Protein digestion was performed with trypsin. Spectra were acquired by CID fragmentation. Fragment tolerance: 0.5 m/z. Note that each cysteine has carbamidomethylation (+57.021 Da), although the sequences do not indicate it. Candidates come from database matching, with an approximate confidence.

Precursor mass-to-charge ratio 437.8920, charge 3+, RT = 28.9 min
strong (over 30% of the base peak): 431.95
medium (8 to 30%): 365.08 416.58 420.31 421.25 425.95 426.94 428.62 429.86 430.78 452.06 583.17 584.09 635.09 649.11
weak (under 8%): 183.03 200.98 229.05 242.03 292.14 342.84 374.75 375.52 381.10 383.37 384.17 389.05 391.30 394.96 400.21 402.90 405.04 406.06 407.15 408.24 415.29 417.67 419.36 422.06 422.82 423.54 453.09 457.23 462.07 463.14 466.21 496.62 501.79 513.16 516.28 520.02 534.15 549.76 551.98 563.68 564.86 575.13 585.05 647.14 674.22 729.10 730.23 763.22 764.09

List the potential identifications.
KIAAEDTMAAYK
Estimated confidence: 99%

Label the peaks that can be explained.
y3 = 381.10, y4 = 452.06, b2 = 242.03, b4 = 384.17, b5 = 513.16, b7^2 = 365.08, y5 or b11^2 = 583.17, p-H2O^3 = 431.95, y4 M+1 = 453.09